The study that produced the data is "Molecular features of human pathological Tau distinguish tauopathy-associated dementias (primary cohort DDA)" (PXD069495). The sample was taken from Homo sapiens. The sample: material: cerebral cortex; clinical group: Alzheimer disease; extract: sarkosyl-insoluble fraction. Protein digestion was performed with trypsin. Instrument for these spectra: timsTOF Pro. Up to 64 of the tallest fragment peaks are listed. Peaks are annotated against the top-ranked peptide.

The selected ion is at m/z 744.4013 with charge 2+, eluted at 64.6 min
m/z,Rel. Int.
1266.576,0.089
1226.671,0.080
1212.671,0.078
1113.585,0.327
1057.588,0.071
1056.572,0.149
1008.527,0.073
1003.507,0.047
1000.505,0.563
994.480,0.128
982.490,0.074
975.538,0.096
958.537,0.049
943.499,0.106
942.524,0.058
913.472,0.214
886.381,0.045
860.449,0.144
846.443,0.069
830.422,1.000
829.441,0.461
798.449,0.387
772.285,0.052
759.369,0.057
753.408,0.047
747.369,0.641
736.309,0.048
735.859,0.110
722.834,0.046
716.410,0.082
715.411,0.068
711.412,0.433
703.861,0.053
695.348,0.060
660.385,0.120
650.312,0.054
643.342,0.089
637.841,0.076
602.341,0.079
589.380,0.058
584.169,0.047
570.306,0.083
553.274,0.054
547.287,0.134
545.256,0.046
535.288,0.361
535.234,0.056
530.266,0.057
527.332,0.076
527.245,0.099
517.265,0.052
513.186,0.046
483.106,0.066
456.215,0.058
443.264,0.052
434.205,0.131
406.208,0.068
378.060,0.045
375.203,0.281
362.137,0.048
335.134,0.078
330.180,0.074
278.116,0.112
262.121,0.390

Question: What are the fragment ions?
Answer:
- b2, 262.12
- b3, 375.20
- y5, 527.33
- y7, 711.41
- b7-18, 759.37
- y8, 798.45
- y9, 913.47
- y10-18, 982.49
- y10, 1000.51
- y11, 1113.59
- y12, 1226.67

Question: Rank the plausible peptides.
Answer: FNIISDSPSPIAAR - 0.99

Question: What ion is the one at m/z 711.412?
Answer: The signal at m/z 711.412 is annotated y7: the last 7 residues (PSPIAAR), charge 1+.

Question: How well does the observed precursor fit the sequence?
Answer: The theoretical value, m/z 744.3963, yields a relative error of +6.8 ppm.

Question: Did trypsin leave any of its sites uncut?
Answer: Zero.